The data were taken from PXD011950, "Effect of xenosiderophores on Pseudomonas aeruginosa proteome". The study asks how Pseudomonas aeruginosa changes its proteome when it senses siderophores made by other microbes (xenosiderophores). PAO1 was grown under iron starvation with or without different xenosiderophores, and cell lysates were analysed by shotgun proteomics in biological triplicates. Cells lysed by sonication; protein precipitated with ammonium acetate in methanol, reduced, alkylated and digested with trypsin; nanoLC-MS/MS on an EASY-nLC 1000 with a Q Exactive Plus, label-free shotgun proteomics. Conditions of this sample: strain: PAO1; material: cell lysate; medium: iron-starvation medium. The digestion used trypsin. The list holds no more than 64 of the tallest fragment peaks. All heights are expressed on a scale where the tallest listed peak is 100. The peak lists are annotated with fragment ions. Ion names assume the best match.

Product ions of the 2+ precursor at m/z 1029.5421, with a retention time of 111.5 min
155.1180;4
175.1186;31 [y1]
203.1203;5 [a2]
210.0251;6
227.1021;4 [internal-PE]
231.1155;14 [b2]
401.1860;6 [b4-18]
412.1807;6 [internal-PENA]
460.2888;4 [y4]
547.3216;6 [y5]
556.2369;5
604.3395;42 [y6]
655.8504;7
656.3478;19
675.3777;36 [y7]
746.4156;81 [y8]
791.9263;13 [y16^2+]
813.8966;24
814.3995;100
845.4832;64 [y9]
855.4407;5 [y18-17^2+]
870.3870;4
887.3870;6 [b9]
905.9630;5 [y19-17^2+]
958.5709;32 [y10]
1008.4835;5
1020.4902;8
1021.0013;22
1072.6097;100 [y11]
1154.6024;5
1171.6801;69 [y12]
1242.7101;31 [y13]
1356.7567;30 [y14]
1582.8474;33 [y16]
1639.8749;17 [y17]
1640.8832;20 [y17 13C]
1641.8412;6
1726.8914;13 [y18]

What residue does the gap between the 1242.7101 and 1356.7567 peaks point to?
Observed 114.0466, residue mass 114.0429, matched to asparagine (N).

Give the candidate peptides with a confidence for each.
1. VMTSGPENAVNLVAAGSTLAR (90%)

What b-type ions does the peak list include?
b2 and b9.

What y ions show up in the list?
y1, y4, y5, y6, y7, y8, y9, y10, y11, y12, y13, y14, y16, y17 and y18.